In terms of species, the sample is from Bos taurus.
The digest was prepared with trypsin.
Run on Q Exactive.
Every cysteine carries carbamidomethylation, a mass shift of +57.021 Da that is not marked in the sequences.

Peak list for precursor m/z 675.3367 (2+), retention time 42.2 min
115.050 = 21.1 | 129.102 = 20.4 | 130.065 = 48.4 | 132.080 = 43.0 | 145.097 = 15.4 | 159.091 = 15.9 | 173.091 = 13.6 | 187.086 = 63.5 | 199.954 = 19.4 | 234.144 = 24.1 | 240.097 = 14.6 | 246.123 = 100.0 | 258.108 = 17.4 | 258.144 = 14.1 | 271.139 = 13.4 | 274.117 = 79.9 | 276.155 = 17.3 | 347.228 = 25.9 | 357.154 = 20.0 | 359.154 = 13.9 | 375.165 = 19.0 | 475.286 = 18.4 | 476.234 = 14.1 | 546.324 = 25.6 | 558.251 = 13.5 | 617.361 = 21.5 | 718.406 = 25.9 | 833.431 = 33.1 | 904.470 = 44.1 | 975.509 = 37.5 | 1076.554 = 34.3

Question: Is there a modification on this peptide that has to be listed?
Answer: No, there is none to report.

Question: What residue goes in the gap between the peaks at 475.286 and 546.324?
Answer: The residue matching the gap of 71.038 is alanine (A), residue mass 71.037.

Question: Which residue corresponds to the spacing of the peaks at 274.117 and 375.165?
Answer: The observed gap, 101.048, agrees with the residue mass of threonine (T), 101.048.

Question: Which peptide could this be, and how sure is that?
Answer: SWTAADTAAQISK
Match confidence: very likely

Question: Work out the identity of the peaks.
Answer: 246.123 is a2, 274.117 is b2, 904.470 is y9, 975.509 is y10, 1076.554 is y11, 833.431 is y8, 718.406 is y7, 347.228 is y3, 546.324 is y5, 234.144 is y2, 617.361 is y6, 129.102 is y1-H2O, 357.154 is b3-H2O, 375.165 is b3, 475.286 is y4, 258.108 is internal-AAD, 159.091 is imm(W), 145.097 is internal-TA-CO, 359.154 is internal-TAAD, 173.091 is internal-TA, 271.139 is internal-AAQ

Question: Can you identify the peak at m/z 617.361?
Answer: For m/z 617.361, the assignment is y6: the last 6 residues (AAQISK), charge 1+.

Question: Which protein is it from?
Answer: Ig-like domain-containing protein (A0AAA9TFT2), residues 199 to 211 (shared; other genes: 23).